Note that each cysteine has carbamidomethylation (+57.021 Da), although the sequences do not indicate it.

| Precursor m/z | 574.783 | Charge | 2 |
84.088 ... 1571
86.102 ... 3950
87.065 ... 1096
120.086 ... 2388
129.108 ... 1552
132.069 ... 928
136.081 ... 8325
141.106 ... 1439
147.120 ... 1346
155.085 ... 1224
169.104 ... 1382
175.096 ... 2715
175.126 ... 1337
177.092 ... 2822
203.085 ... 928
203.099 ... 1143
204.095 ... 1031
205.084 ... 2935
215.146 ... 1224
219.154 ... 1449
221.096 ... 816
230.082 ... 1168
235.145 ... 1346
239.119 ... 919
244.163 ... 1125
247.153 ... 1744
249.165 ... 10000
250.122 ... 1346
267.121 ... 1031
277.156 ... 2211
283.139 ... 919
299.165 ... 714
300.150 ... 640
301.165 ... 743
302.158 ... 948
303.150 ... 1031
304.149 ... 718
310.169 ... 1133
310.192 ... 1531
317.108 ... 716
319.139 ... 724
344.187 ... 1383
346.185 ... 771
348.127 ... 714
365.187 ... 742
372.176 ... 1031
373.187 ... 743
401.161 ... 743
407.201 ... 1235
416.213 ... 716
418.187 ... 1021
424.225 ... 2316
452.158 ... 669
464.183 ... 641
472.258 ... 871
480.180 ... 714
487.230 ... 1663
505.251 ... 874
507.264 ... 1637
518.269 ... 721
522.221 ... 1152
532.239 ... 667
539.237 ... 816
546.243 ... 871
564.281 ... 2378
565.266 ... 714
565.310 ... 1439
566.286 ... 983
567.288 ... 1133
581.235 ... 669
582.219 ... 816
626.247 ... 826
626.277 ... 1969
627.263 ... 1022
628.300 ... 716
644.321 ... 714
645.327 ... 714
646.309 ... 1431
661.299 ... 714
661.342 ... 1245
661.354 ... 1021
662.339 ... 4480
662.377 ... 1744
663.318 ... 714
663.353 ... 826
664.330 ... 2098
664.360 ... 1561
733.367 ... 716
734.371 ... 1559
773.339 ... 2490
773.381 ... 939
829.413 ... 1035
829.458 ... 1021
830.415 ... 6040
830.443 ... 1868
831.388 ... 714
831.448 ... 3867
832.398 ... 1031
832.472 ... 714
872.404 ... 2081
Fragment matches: a2 249.165, b2 277.156, y2 310.169, y3-NH3 407.201, y3 424.225, y4-NH3 522.221, y4 539.237, precursor-NH3²⁺ 566.286, y5 626.277, y6 773.339, y7 872.404
Best match: LYVFSDNYK (0.65) / IYVFSDNYK (0.35)
Precursor neutral mass: 1147.551 Da

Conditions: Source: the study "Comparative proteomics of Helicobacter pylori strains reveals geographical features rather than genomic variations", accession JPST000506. Protease for the digest: trypsin.